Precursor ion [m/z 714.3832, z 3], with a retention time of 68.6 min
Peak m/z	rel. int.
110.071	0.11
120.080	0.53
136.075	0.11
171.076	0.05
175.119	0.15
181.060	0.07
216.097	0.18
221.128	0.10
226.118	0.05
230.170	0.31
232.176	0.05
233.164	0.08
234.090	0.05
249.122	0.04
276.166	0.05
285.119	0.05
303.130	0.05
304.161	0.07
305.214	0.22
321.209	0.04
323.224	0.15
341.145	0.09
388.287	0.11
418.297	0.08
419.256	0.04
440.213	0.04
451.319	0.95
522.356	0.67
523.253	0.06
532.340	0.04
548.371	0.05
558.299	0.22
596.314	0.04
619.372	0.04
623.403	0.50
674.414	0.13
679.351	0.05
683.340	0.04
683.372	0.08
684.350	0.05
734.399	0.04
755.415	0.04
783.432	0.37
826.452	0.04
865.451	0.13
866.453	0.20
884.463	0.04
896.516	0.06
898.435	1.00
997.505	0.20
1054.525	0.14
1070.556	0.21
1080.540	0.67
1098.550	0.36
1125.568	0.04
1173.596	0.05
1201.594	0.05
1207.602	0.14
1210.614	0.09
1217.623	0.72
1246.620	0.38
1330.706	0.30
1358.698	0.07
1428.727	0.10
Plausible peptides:
* SQSVRPGADVTFIC(+57.02)TAK(+304.21) - 0.99
Modified residues: carbamidomethylation on C14 and a TMTpro tag on K17
Formula: C86[13C]7H154N24[15N]2O29S
Theoretical neutral mass: 2140.1271 Da
Precursor mass error: +0.3 ppm
Intensity explained: 62%
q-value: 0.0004
From protein: Basement membrane-specific heparan sulfate proteoglycan core protein (Hspg2, Q05793)
Precursor neutral mass: 2140.128 Da
Matched peaks: 451.319 -> y1; 522.356 -> y2; 623.403 -> y3; 783.432 -> y4; 896.516 -> y5; 216.097 -> b2; 303.130 -> b3; 558.299 -> b5; 898.435 -> b9; 997.505 -> b10; 1098.550 -> b11; 1358.698 -> b13; 285.119 -> b3-18; 1080.540 -> b11-18; 1070.556 -> a11; 1330.706 -> a13; 221.128 -> int(TF-28); 226.118 -> int(PGA); 249.122 -> int(TF); 341.145 -> int(PGAD); 440.213 -> int(PGADV); 120.080 -> F immonium; 305.214 -> cleaved tag

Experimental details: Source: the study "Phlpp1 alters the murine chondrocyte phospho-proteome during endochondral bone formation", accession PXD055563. Organism: Mus musculus. Sample details: material: chondrocytes; extract: total protein (unenriched); fraction: 01. The sample was digested using trypsin. Instrument used: Orbitrap Fusion Lumos.